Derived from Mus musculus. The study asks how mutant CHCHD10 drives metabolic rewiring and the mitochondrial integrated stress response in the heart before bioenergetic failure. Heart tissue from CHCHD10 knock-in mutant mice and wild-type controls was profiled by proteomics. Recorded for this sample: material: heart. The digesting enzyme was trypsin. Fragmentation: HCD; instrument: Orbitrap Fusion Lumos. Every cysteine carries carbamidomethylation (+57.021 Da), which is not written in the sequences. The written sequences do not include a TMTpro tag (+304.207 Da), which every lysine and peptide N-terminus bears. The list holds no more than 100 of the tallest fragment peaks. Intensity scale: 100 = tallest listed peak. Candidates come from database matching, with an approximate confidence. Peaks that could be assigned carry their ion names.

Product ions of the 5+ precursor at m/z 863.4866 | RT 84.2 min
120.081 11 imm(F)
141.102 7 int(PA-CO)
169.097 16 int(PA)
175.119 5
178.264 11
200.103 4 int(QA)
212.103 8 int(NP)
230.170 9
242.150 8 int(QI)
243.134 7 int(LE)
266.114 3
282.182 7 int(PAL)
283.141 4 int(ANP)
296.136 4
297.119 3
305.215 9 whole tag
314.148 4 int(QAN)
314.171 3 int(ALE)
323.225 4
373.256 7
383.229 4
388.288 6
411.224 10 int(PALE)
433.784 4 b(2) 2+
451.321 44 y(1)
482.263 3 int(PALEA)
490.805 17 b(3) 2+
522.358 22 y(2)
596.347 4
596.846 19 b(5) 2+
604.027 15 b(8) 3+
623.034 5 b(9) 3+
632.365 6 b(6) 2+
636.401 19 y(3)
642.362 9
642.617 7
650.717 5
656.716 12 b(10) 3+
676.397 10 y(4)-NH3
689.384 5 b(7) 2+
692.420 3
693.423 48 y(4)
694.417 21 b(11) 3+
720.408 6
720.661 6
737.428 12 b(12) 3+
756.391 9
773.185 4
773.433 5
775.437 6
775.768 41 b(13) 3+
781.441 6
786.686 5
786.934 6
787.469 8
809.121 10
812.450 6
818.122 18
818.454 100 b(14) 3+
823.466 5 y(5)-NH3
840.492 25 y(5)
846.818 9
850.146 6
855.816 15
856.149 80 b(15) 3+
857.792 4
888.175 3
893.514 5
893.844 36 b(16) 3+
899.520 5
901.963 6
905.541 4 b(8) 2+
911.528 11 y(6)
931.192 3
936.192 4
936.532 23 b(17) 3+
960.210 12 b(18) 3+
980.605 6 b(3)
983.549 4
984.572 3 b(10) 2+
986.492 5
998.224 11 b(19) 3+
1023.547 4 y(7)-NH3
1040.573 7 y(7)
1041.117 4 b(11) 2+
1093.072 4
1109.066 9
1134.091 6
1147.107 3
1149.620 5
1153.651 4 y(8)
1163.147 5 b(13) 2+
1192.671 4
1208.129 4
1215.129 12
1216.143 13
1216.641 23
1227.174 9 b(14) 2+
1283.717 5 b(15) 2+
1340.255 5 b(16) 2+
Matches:
1. KENPN[Deamidated]ANKGTLEDQIIQANPALEAFGNAK (confidence 95%)
Modified residues: deamidation on N5
Molecular formula: C165[13C]28H314N42[15N]8O59
Monoisotopic mass: 4312.3809 Da
Precursor error: +3.6 ppm
Matched intensity: 70%
Cleavages seen: 25 of 28
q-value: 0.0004
Protein match: Myosin-6 (Myh6, Q02566)
Position in protein: 207-235
Organism: Mus musculus
Order not fixed by the main ion series: K1-E2, P4-N5, P20-A21